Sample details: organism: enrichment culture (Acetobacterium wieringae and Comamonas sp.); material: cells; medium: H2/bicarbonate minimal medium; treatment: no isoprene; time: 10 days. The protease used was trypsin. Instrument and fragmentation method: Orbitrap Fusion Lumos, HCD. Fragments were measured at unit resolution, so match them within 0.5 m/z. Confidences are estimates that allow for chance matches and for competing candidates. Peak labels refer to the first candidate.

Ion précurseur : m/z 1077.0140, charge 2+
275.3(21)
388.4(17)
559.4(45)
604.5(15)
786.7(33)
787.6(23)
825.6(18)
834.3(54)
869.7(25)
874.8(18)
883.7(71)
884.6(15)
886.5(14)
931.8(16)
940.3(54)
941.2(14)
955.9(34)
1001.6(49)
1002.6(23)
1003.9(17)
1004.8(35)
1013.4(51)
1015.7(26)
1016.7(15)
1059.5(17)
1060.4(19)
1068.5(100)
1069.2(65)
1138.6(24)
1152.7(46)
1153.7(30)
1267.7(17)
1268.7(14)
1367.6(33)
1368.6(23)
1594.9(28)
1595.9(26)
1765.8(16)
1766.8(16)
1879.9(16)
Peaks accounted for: 275.3 -> y(2), 388.4 -> y(3), 559.4 -> b(5), 786.7 -> y(7), 834.3 -> b(17)++, 883.7 -> b(18)++, 886.5 -> b(9), 940.3 -> b(19)++, 955.9 -> y(19)++, 1001.6 -> b(10), 1002.6 -> b(10) isotope, 1013.4 -> y(20)++, 1015.7 -> y(10), 1016.7 -> y(10) isotope, 1068.5 -> prec-H2O++, 1138.6 -> b(11), 1152.7 -> y(11), 1153.7 -> y(11) isotope, 1267.7 -> y(12), 1268.7 -> y(12) isotope, 1367.6 -> b(14), 1368.6 -> b(14) isotope, 1594.9 -> y(16), 1595.9 -> y(16) isotope, 1765.8 -> b(18), 1766.8 -> b(18) isotope
Candidate: KDEADGGNVDHGGDGNQVIKK (confidence 99%)
PTMs: none
Elemental formula: C87H141N29O35
Monoisotopic mass: 2152.0145 Da
Intensity explained: 74%
Observed mass: 2152.013 Da